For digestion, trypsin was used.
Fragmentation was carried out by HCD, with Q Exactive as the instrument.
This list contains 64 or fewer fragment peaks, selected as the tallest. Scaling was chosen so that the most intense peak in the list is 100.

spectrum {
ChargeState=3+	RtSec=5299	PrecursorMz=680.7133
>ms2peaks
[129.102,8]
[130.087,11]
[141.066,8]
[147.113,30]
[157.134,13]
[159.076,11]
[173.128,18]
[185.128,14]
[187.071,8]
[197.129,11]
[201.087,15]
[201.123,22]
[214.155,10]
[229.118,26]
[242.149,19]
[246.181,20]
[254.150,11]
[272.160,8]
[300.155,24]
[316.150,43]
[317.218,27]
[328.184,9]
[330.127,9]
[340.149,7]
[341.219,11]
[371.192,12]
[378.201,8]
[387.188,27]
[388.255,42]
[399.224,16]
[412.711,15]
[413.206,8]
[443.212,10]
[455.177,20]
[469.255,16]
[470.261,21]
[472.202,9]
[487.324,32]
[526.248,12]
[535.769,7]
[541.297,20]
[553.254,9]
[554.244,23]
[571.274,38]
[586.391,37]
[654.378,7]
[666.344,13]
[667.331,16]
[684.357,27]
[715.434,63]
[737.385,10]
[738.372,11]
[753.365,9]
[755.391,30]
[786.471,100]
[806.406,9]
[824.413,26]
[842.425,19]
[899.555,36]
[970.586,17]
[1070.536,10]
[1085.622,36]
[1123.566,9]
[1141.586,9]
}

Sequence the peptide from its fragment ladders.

Precursor at m/z 680.7133 and 3+, hence neutral mass 2039.118 Da.

y fragments, read from the C-terminus, starting with one water and one proton (19.018):
y1 147.113: +128.095 = K
y2 246.181: +99.068 = V
y3 317.218: +71.037 = A
y4 388.255: +71.037 = A
y5 487.324: +99.069 = V
y6 586.391: +99.067 = V
y7 715.434: +129.043 = E
y8 786.471: +71.037 = A
y9 899.555: +113.084 = L/I
y10 970.586: +71.031 = A
y11 1085.622: +115.036 = D
Step from the final y ion to the whole peptide (MH+): 954.50 = an unassigned stretch

b ladder from the N-terminus, baseline proton = 1.007:
b2 242.149: +241.142 = tentatively L/I + Q, order unknown
b4 472.202: +230.053 = perhaps D + D
b5 571.274: +99.072 = V
b6 684.357: +113.083 = L/I
b7 755.391: +71.034 = A
b8 842.425: +87.034 = S
b10 1070.536: +228.111 = tentatively D + L/I, or E + V, or M + P, order unknown

Given the precursor mass, the b ion at 842.425 and the y ion at 1085.622 break bonds that are 113.09 apart: L/I

So far the sequence reads <gap 241.142><gap 230.053>VLASLDALAEVVAAVK, with masses in place of the unread parts. Any L could be I.

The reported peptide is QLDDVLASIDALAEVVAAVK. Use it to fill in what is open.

QL accounts for the 241.142 gap (calc. 241.143).
DD accounts for the 230.053 gap (calc. 230.054).
Whole peptide: calculated 2039.115 Da, measured 2039.118.

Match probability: 0.99
Ion assignments:
129.102  y1-H2O
130.087  y1-NH3
141.066  int AS-H2O
147.113  y1
157.134  int LA-CO
159.076  int AS
173.128  int SI-CO
185.128  int LA
187.071  int DA
201.087  int AE
201.123  int SI
214.155  a2
229.118  int LD
242.149  b2
246.181  y2
254.150  int LAS-H2O
272.160  int LAS
300.155  int IDA
316.150  int SID
317.218  y3
328.184  int DVL
330.127  int DDV
340.149  b3-NH3
341.219  int VVAA
371.192  int DALA
387.188  int ASID
388.255  y4
399.224  int DVLA
443.212  int LDDV
455.177  b4-NH3
472.202  b4
487.324  y5
554.244  b5-NH3
571.274  b5
586.391  y6
666.344  b6-H2O
667.331  b6-NH3
684.357  b6
715.434  y7
737.385  b7-H2O
738.372  b7-NH3
755.391  b7
786.471  y8
824.413  b8-H2O
842.425  b8
899.555  y9
970.586  y10
1070.536  b10
1085.622  y11
1123.566  b11-H2O